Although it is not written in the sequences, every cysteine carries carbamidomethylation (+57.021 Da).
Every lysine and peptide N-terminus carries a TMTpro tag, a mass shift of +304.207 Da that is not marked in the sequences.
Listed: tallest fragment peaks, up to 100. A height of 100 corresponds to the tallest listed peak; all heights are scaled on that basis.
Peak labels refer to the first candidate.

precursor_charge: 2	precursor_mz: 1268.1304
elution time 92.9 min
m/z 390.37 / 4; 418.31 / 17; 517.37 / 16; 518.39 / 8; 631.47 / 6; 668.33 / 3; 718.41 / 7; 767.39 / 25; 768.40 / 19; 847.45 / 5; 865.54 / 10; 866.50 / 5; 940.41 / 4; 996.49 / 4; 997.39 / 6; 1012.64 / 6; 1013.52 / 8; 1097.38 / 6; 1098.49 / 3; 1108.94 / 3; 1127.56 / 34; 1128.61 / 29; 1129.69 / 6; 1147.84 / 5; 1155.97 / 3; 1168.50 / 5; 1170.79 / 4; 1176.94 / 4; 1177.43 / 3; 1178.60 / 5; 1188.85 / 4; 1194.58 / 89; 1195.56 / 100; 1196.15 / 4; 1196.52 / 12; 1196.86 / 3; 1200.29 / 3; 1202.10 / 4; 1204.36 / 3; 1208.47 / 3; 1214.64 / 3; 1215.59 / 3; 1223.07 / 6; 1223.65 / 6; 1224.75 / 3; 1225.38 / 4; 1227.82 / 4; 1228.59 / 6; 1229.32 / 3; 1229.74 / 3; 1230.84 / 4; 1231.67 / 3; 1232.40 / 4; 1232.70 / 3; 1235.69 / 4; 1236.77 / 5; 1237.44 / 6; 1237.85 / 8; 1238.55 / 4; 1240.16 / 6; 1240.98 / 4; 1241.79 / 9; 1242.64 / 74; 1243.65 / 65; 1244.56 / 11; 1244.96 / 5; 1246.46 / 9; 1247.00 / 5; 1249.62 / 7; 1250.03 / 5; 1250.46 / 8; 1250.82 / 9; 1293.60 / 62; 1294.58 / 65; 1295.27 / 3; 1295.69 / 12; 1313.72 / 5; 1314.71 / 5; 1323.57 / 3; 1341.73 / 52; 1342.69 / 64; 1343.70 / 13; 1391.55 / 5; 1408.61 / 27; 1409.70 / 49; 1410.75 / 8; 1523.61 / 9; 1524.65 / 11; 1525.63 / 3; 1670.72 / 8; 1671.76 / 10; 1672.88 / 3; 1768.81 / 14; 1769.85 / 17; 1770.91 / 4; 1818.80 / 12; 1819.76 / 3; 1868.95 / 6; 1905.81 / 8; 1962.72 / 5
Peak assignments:
m/z 390.37: a1
m/z 418.31: b1
m/z 517.37: b2
m/z 518.39: b2 iso1
m/z 631.47: b4
m/z 668.33: y5
m/z 718.41: b5
m/z 767.39: y6
m/z 847.45: b6-H2O
m/z 865.54: b6
m/z 866.50: b6 iso1
m/z 996.49: y9
m/z 1012.64: b7
m/z 1127.56: b8
m/z 1128.61: b8 iso1
m/z 1194.58: y11
m/z 1214.64: a9
m/z 1242.64: b9
m/z 1243.65: b9 iso1
m/z 1293.60: y12
m/z 1313.72: a10
m/z 1341.73: b10
m/z 1391.55: y13-NH3
m/z 1408.61: y13
m/z 1523.61: y14
m/z 1670.72: y15
m/z 1671.76: y15 iso1
m/z 1768.81: b15
m/z 1769.85: b15 iso1
Peptide candidates:
1) LVGGSFFDDVPTGGDVYCVAR, firm
PTMs: only the fixed ones
Theoretical neutral mass: 2534.2436 Da
Error: +1.0 ppm
Matched intensity: 49%
Organism: Streptomyces formicae
Precursor neutral mass: 2534.246 Da
Residues the ladder does not order: P11-T12, G13-D15, Y17-R21

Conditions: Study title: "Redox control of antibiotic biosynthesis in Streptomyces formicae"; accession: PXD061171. Organism(s): Streptomyces formicae. The sample: material: whole-cell biomass; medium: SFM agar; time: 5 days growth. The peptides come from proteins digested with trypsin. Spectra were acquired by CID fragmentation; the instrument was Orbitrap Eclipse. Fragment masses are of low resolution, good to about 0.5 m/z.